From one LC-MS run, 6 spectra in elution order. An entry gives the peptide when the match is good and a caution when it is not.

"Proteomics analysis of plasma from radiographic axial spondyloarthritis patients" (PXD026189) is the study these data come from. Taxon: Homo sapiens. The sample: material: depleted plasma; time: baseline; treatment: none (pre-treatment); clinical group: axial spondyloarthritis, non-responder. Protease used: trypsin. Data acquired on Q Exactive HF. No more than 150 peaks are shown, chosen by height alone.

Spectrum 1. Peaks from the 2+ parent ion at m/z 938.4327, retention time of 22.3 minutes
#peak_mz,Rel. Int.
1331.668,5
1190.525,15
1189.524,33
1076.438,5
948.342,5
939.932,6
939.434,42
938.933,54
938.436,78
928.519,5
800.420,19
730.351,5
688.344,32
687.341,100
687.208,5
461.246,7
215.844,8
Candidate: ATEDEGSEQ[Deamidated]KIPEATNR, 0.80
What each peak is:
461.246 y4+
687.341 y6+
688.344 y6+ iso1
730.351 y13++
800.420 y7+
928.519 y8+
938.436 p++
938.933 p++ iso1
939.434 p++ iso2
939.932 p++ iso3
948.342 b9+
1076.438 b10+
1189.524 b11+
1190.525 b11+ iso1

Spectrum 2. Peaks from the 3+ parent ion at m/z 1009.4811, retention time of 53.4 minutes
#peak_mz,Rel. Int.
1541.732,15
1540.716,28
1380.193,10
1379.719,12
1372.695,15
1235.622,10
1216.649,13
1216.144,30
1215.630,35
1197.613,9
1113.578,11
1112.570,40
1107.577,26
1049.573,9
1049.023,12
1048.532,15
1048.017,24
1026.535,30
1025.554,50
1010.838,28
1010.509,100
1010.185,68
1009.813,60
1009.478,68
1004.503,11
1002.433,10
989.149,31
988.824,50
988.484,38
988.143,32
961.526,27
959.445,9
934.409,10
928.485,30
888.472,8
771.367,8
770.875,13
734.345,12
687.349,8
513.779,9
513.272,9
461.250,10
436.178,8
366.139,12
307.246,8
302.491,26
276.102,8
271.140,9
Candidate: GM[Oxidation]ADQDGLKPTIDKPSEDSPPLEM[Oxidation]LGPR, 0.40
What each peak is:
276.102 b3+
513.272 y9++
770.875 y14++
928.485 y8+
988.143 p-CH4SO+++
988.484 p-CH4SO+++ iso1
988.824 p-CH4SO+++ iso2
1009.478 p+++
1009.813 p+++ iso1
1025.554 y9+
1048.017 y19++
1112.570 y10+
1113.578 y10+ iso1
1540.716 y14+
1541.732 y14+ iso1

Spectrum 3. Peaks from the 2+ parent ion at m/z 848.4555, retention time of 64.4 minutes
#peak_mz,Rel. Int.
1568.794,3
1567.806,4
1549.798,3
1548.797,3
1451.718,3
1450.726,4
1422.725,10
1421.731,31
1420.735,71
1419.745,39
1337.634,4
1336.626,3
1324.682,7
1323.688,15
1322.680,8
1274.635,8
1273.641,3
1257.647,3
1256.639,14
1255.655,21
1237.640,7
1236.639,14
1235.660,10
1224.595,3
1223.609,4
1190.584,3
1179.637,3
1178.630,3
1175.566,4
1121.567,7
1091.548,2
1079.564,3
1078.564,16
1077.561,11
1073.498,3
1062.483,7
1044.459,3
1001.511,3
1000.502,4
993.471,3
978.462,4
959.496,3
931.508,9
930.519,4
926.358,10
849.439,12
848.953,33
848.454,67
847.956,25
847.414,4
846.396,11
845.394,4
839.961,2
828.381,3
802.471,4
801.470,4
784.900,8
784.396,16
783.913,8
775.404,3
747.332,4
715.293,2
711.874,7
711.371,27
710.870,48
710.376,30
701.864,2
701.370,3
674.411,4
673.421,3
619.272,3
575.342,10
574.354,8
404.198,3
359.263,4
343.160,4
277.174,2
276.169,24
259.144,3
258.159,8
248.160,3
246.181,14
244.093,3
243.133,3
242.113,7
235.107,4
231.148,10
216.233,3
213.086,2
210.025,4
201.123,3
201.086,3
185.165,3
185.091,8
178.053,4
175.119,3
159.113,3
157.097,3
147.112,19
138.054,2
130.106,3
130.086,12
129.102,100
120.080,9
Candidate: KFPSGTFEQVSQ[Deamidated]LVK, 0.98
What each peak is:
120.080 imm(F)
129.102 y1-H2O+
130.086 y1-NH3+
130.106 y1-H2O+ iso1
147.112 y1+
157.097 internal PS-CO
185.091 internal PS
242.113 internal PSG
243.133 internal Q[Deamidated]L
246.181 y2+
258.159 b2-H2O+
259.144 b2-NH3+
276.169 b2+
277.174 b2+ iso1
343.160 internal PSGT
359.263 y3+
575.342 y5+
619.272 internal PSGTFE
674.411 y6+
710.870 y13++
711.371 y13++ iso1
711.874 y13++ iso2
775.404 b14++
784.396 y14++
784.900 y14++ iso1
848.454 p++
848.953 p++ iso1
931.508 y8+
1078.564 y9+
1079.564 y9+ iso1
1121.567 b10+
1179.637 y10+
1190.584 b11-H2O+
1236.639 y11+
1237.640 y11+ iso1
1323.688 y12+
1324.682 y12+ iso1
1337.634 b12+
1420.735 y13+
1421.731 y13+ iso1
1422.725 a13+
1450.726 b13+
1451.718 b13+ iso1
1567.806 y14+

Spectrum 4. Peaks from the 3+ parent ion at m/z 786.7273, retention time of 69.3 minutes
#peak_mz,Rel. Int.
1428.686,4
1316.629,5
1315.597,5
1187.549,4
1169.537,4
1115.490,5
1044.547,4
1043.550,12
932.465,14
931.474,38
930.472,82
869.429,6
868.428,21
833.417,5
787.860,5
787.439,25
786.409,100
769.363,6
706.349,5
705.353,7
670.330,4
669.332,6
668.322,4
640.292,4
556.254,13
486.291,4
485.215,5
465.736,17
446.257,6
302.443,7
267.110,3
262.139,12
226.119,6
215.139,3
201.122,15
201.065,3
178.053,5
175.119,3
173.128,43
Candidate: SITC[Carbamidomethyl]IHGVW[Dioxidation]TQLPQC[Carbamidomethyl]VAIDK, 0.90
What each peak is:
173.128 a2+
201.122 b2+
215.139 internal IT
226.119 internal PQ
262.139 y2+
446.257 y4+
465.736 y8++
485.215 internal PQC[Carbamidomethyl]V
556.254 internal PQC[Carbamidomethyl]VA
669.332 internal PQC[Carbamidomethyl]VAI
670.330 internal PQC[Carbamidomethyl]VAI iso1
705.353 y6+
769.363 b7+
833.417 y7+
868.428 b8+
869.429 b8+ iso1
930.472 y8+
931.474 y8+ iso1
1043.550 y9+
1044.547 y9+ iso1
1169.537 b10-H2O+
1187.549 b10+
1315.597 b11+
1428.686 b12+

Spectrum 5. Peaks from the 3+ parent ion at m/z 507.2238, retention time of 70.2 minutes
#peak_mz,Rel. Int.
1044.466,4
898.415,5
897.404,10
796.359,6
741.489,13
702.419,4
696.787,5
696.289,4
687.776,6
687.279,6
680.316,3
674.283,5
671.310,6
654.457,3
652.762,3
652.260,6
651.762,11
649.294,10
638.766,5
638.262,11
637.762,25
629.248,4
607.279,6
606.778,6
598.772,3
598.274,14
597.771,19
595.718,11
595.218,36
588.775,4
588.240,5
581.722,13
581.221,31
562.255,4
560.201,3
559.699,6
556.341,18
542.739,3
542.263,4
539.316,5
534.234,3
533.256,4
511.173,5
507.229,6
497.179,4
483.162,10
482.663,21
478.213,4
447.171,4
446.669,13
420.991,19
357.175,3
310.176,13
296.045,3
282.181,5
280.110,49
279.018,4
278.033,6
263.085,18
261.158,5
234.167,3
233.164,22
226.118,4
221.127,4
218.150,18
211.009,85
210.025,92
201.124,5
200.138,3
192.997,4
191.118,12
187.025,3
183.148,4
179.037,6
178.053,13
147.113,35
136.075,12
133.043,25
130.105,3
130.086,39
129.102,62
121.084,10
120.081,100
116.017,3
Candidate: C[Carbamidomethyl]FEGFGIDGPAIAK, carrying a calcium ion in place of two protons (+37.947 Da) at an undetermined site, 0.40
What each peak is:
120.081 imm(F)
121.084 imm(F) iso1
129.102 y1-H2O+
130.086 y1-NH3+
130.105 y1-H2O+ iso1
133.043 a1+
147.113 y1+
200.138 y2-H2O+
201.124 y2-NH3+
218.150 y2+
226.118 internal GPA
280.110 a2+
282.181 internal PAI
533.256 y11-H2O++
539.316 y6-NH3+
542.263 y11++
556.341 y6+
597.771 y12-H2O++
598.274 y12-H2O++ iso1
598.772 y12-H2O++ iso2
606.778 y12++
607.279 y12++ iso1
671.310 y13-H2O++
680.316 y13++

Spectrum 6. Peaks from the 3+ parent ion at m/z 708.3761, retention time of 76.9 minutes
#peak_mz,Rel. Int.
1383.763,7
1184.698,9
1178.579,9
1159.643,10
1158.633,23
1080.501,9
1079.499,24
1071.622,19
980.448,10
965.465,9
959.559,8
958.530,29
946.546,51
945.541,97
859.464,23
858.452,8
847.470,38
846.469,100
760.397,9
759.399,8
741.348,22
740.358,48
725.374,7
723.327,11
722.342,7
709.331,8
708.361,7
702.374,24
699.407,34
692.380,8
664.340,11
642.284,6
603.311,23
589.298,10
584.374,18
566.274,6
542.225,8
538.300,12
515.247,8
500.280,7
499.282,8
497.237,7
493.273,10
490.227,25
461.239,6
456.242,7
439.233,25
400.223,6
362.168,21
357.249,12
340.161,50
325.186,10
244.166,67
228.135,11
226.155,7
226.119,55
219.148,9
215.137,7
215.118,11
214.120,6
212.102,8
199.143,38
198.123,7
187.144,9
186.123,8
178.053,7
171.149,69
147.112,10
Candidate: VVNN[Deamidated]SPQPQNVVFDVQIPK, 0.50; VVN[Deamidated]NSPQPQNVVFDVQIPK, 0.45
Positional isomers that this scan does not fully resolve.
What each peak is (first sequence):
147.112 y1+
171.149 a2+
186.123 internal VN-CO
198.123 internal PQ-CO
199.143 b2+
214.120 internal VN
226.119 internal PQ
226.155 y2-H2O+
228.135 internal VQ
244.166 y2+
340.161 internal PQN
357.249 y3+
362.168 internal VFD
456.242 internal DVQI
461.239 internal VVFD
490.227 internal FDVQ
497.237 b5-H2O+
515.247 b5+
538.300 internal PQNVV
584.374 y5+
664.340 internal PQPQNV
692.380 y12++
699.407 y6+
702.374 p-H2O+++
722.342 b7-H2O+
723.327 b7-NH3+
740.358 b7+
846.469 y7+
847.470 y7+ iso1
945.541 y8+
946.546 y8+ iso1
965.465 b9+
1079.499 b10+
1080.501 b10+ iso1
1158.633 y10+
1159.643 y10+ iso1
1178.579 b11+
1383.763 y12+